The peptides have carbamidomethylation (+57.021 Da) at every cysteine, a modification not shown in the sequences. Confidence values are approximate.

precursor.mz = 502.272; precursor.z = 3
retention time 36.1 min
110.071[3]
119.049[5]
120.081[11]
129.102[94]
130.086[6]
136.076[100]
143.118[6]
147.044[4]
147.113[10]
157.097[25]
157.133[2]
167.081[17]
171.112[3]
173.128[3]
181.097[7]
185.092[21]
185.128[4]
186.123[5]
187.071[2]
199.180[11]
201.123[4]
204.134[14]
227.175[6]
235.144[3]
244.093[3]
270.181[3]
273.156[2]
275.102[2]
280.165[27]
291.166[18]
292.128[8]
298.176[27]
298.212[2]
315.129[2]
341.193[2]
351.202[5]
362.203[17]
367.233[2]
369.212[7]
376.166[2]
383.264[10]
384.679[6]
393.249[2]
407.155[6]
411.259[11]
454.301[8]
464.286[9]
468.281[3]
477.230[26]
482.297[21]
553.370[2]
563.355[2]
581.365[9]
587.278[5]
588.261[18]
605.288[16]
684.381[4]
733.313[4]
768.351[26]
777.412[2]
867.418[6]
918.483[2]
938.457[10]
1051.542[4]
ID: GVPSLIAVYQDASGK (confidence 99%)
Modified residues: none
Calculated mass: 1503.7933 Da
Backbone bonds with an ion: 11 of 14
Stretches of unproven order: G1-V2, P3-L5
Peak labels: a2 = 129.102 | y1-NH3 = 130.086 | Imm-Y = 136.076 | internal AV-CO = 143.118 | y1 = 147.113 | b2 = 157.097 | internal IA-CO = 157.133 | internal PS-H2O = 167.081 | internal AV = 171.112 | internal SL-CO = 173.128 | internal PS = 185.092 | internal IA = 185.128 | y2-H2O = 186.123 | internal DA = 187.071 | internal LI-CO = 199.180 | internal SL = 201.123 | y2 = 204.134 | internal LI = 227.175 | internal QD = 244.093 | y3-H2O = 273.156 | internal PSL-H2O = 280.165 | y3 = 291.166 | internal YQ = 292.128 | internal PSL = 298.176 | internal LIA = 298.212 | internal QDA = 315.129 | y4 = 362.203 | y7-NH3²⁺ = 376.166 | y7²⁺ = 384.679 | internal YQD = 407.155 | internal PSLI = 411.259 | y5 = 477.230 | internal PSLIA = 482.297 | internal PSLIAV = 581.365 | y6-H2O = 587.278 | y6-NH3 = 588.261 | y6 = 605.288 | y7 = 768.351 | y8 = 867.418 | y9 = 938.457 | y10 = 1051.542

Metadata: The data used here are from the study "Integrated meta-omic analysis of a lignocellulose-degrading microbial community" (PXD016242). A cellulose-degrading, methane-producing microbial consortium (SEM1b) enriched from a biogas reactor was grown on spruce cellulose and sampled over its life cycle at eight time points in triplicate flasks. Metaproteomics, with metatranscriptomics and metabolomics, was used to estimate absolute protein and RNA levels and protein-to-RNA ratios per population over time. Cells separated from substrate by centrifugation, bead-beating lysis, SDS-PAGE with each lane cut into 16 slices, in-gel trypsin digestion, C18 desalting; nanoLC-MS/MS on Q Exactive, 90 min gradient, data-dependent top-10, label-free quantification. Conditions of this sample: organism: SEM1b microbial consortium (Ruminiclostridium thermocellum, Coprothermobacter proteolyticus, Methanothermobacter thermautotrophicus and others); material: cells from culture; medium: spruce cellulose medium; time: 13 h. Proteins were digested with trypsin. Data were collected with HCD fragmentation on Q Exactive.